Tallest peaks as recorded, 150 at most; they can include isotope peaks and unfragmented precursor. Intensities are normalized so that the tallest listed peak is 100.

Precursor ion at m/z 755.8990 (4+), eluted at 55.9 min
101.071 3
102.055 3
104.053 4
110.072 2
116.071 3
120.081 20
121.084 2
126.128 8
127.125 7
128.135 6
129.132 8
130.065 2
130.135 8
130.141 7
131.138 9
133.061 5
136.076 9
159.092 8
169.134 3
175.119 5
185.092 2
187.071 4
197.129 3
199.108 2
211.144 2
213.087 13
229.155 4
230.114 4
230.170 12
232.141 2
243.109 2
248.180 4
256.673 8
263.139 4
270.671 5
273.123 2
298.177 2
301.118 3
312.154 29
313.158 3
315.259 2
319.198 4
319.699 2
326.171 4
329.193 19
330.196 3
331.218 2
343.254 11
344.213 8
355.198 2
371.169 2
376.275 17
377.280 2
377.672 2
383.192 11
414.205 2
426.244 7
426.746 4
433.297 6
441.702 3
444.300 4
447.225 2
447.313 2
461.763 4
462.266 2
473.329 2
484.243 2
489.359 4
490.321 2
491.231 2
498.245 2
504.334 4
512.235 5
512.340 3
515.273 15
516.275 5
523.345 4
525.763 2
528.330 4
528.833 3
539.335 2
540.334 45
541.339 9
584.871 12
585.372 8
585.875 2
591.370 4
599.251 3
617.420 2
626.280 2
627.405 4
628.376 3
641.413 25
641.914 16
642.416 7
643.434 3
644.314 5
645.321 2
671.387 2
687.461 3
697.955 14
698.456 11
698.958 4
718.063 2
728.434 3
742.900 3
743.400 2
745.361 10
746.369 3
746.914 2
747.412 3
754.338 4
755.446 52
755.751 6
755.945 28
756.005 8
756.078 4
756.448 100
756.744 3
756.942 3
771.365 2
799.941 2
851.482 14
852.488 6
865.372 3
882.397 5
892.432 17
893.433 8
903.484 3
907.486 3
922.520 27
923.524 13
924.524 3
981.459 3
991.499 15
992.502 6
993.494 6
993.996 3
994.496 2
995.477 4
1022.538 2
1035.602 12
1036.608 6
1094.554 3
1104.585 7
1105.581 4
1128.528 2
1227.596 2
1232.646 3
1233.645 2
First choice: [+229.1629]-NPVPVDAIPDIGENQQIVFTEWPGR
Probability: 99%
Next best: none in contention
Modified residues: a TMT 6/10/11-plex tag on the N-terminus | Calculated monoisotopic mass: 3019.5606 Da | Error: +2.1 ppm | Intensity explained: 42% | Backbone bonds with an ion: 15 of 24 | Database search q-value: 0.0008 | Order not shown by the fragments: P2-V3, P4-D6, P9-Q15
Peak identities: 101.07 = imm(Q), 102.06 = imm(E), 120.08 = imm(F), 121.08 = imm(F) isotope, 126.13 = reporter ion, 127.13 = reporter ion, 128.14 = reporter ion, 129.13 = reporter ion, 130.14 = reporter ion, 130.14 = reporter ion, 131.14 = reporter ion, 159.09 = imm(W), 175.12 = y1, 230.17 = tag ion, 232.14 = y2, 312.15 = PVD internal, 313.16 = PVD internal isotope, 326.17 = IPD internal, 329.19 = y3, 330.20 = y3 isotope, 344.21 = b1, 371.17 = NQQ internal, 383.19 = PVDA internal, 498.25 = y4-NH3, 512.24 = PDIGE internal, 512.34 = a3, 515.27 = y4, 516.28 = y4 isotope, 540.33 = b3, 541.34 = b3 isotope, 626.28 = PDIGEN internal, 644.31 = y5, 645.32 = y5 isotope, 745.36 = y6, 746.37 = y6 isotope, 851.48 = b6, 852.49 = b6 isotope, 892.43 = y7, 893.43 = y7 isotope, 922.52 = b7, 923.52 = b7 isotope, 924.52 = b7 2nd isotope, 991.50 = y8, 992.50 = y8 isotope, 1035.60 = b8, 1036.61 = b8 isotope, 1104.59 = y9, 1105.58 = y9 isotope, 1232.65 = y10, 1233.65 = y10 isotope

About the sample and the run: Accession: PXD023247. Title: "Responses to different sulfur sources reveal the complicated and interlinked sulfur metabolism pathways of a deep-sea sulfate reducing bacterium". organism=Oceanidesulfovibrio marinus. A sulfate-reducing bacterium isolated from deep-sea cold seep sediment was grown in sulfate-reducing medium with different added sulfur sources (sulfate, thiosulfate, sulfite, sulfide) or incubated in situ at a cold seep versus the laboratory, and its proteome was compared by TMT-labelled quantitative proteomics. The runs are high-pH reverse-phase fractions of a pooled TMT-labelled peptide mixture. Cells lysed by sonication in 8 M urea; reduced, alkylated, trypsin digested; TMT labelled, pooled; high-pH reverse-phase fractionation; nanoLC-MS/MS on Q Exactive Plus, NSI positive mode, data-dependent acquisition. The enzyme used for digestion was trypsin. These are HCD spectra acquired on Q Exactive Plus.